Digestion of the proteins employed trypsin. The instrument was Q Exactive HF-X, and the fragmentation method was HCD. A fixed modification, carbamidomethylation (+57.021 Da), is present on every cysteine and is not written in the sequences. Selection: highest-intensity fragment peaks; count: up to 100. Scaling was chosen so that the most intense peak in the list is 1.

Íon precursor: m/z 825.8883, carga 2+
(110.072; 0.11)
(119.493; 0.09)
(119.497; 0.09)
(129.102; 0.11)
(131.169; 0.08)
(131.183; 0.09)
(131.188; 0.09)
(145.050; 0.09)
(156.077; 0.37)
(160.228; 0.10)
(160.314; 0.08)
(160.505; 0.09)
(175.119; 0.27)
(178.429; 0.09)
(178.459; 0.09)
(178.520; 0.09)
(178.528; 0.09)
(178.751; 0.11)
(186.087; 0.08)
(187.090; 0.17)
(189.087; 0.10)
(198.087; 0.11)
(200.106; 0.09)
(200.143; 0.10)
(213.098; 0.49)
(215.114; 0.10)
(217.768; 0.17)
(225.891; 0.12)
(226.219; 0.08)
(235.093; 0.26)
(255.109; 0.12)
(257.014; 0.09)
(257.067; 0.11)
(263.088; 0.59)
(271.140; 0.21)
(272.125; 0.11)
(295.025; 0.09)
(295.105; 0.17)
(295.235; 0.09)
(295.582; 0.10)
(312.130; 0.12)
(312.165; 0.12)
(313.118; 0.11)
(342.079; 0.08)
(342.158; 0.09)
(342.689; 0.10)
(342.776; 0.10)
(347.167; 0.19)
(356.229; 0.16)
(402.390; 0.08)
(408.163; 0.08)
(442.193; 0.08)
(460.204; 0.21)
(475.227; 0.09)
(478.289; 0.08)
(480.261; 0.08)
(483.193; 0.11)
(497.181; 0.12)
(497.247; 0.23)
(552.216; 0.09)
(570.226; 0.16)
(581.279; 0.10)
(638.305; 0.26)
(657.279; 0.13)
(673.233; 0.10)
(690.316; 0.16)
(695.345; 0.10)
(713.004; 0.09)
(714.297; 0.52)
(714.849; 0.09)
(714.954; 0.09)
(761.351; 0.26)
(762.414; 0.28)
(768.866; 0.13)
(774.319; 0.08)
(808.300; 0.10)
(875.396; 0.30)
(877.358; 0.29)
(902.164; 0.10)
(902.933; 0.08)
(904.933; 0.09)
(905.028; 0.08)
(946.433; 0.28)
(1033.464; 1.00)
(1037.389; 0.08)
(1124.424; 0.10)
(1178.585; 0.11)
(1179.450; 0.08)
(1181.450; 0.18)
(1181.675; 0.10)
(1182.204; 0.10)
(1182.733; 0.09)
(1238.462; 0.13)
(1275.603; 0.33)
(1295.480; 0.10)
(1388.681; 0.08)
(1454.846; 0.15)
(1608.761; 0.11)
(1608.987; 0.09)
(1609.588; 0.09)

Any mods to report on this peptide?
Yes, this peptide has a diglycine remnant of ubiquitin on K4.

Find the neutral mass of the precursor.
From (m/z − 1.00728) × 2 we get 1649.762 Da.

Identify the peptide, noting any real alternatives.
- MMIK(gg)SANANTQGDR | firm, 99%

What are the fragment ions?
y1 175.119, a2 235.093, b2 263.088, y3 347.167, y4 475.227, y11++ 638.305, y6 690.316, y7 761.351, y8 875.396, y9 946.433, y10 1033.464, y11 1275.603, y12 1388.681

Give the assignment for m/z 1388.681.
The peak at m/z 1388.681 is y12: the last 12 residues (IKSANANTQGDR), charge 1+.